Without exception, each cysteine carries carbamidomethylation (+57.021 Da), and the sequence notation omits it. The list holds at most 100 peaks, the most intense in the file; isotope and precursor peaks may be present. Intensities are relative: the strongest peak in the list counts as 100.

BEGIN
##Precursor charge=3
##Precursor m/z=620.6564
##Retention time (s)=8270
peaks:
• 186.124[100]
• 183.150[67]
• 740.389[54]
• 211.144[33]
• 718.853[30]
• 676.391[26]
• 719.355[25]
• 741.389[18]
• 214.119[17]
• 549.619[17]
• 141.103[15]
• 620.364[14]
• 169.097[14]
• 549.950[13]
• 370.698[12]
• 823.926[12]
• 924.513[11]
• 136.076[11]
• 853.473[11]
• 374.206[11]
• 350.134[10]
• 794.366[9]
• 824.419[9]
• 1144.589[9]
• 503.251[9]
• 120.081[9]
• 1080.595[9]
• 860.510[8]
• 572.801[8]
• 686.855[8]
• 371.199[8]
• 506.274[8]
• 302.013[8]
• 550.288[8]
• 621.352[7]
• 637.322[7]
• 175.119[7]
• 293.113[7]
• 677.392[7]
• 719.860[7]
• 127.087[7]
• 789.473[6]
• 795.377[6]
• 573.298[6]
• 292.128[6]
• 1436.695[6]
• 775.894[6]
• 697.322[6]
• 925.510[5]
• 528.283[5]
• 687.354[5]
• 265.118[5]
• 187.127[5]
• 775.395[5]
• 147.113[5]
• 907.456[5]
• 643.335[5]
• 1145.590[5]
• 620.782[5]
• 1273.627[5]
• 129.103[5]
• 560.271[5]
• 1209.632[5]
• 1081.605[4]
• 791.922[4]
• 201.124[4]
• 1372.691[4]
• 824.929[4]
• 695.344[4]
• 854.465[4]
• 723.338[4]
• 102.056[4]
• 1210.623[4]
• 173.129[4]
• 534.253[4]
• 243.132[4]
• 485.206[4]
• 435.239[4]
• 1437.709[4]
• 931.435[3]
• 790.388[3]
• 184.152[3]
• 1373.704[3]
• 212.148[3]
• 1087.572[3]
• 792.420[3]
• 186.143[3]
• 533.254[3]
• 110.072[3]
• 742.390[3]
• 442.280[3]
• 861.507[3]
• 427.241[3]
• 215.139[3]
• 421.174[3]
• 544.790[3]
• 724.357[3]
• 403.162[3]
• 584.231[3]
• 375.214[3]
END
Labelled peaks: 175.119 [y1+], 435.239 [y3+], 506.274 [y4+], 643.335 [y5+], 740.389 [y6+], 370.698 [y6++], 853.473 [y7+], 427.241 [y7++], 924.513 [y8+], 1087.572 [y9+], 1144.589 [y10+], 572.801 [y10++], 1273.627 [y11+], 637.322 [y11++], 1436.695 [y12+], 718.853 [y12++], 775.395 [y13++], 823.926 [y14++], 549.619 [y14+++], 214.119 [b2+], 442.280 [y4-CH4SO+], 676.391 [y6-CH4SO+], 789.473 [y7-CH4SO+], 860.510 [y8-CH4SO+], 1080.595 [y10-CH4SO+], 1209.632 [y11-CH4SO+], 686.855 [y12-CH4SO++], 791.922 [y14-CH4SO++], 186.124 [a2+], 183.150 [int PI-CO], 211.144 [int PI], 265.118 [int YE-CO], 292.128 [int GYA], 293.113 [int YE], 350.134 [int YEG], 374.206 [int PIY], 421.174 [int EGYA], 503.251 [int PIYE], 560.271 [int PIYEG], 723.338 [int PIYEGY], 102.056 [immonium E], 110.072 [immonium H], 136.076 [immonium Y], 184.152 [int PI-CO 13C], 187.127 [a2+ 13C], 212.148 [int PI 13C], 371.199 [y6++ 13C], 375.214 [int PIY 13C], 549.950 [y14+++ 13C], 550.288 [y14+++ 13C2], 573.298 [y10++ 13C], 677.392 [y6-CH4SO+ 13C], 687.354 [y12-CH4SO++ 13C], 719.355 [y12++ 13C], 719.860 [y12++ 13C2], 741.389 [y6+ 13C], 742.390 [y6+ 13C2], 775.894 [y13++ 13C], 792.420 [y14-CH4SO++ 13C], 861.507 [y8-CH4SO+ 13C], 925.510 [y8+ 13C], 1081.605 [y10-CH4SO+ 13C], 1145.590 [y10+ 13C], 1437.709 [y12+ 13C]
Candidate peptides:
- NVPIYEGYALPHAIM(ox)R, high
Precursor mass error: +4.0 ppm; Intensity explained: 78%; Backbone bonds with an ion: 13 of 15; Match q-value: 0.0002

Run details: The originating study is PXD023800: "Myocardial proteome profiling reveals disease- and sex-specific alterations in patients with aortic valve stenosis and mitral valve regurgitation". The sample originates from Homo sapiens. Sample conditions: run type: pooled QC; method: Q Exactive HF-X, label-free data-dependent acquisition, unfractionated. The peptides result from digestion with trypsin. The method of fragmentation was HCD.